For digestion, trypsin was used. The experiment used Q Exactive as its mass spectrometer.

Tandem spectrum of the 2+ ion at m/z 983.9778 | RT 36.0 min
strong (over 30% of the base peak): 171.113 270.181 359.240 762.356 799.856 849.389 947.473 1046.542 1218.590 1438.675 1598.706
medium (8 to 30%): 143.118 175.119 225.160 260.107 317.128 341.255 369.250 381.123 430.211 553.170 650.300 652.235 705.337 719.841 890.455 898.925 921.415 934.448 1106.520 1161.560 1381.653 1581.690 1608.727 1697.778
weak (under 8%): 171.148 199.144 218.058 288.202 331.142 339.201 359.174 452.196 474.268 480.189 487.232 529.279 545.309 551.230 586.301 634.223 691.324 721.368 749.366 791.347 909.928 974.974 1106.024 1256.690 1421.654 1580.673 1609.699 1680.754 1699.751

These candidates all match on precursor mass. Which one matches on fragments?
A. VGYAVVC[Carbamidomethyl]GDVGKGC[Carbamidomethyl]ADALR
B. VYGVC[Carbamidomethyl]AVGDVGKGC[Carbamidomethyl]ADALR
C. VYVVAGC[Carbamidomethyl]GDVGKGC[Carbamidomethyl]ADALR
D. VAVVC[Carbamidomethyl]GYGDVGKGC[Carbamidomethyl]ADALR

VAVVC[Carbamidomethyl]GYGDVGKGC[Carbamidomethyl]ADALR, candidate D.

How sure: firm
What each peak is: 143.118: a2, 171.113: b2, 171.148: internal-VV-CO, 175.119: y1, 199.144: internal-VV, 218.058: internal-C[Carbamidomethyl]G, 260.107: internal-VC[Carbamidomethyl], 270.181: b3, 288.202: y2, 317.128: internal-VC[Carbamidomethyl]G, 341.255: a4, 359.174: internal-VVC[Carbamidomethyl], 359.240: y3, 369.250: b4, 381.123: internal-C[Carbamidomethyl]GY, 430.211: internal-AVVC[Carbamidomethyl], 474.268: y4, 480.189: internal-VC[Carbamidomethyl]GY, 529.279: b5, 545.309: y5, 586.301: b6, 691.324: y13^2, 705.337: y6, 719.841: y14^2, 721.368: a7, 749.366: b7, 762.356: y7, 791.347: y15-NH3^2, 799.856: y15^2, 849.389: y16^2, 890.455: y8, 898.925: y17^2, 921.415: b9, 934.448: y18^2, 947.473: y9, 974.974: prec-H2O^2, 1046.542: y10, 1161.560: y11, 1218.590: y12, 1381.653: y13, 1421.654: y14-NH3, 1438.675: y14, 1581.690: y15-NH3, 1598.706: y15, 1608.727: b16, 1680.754: y16-NH3, 1697.778: y16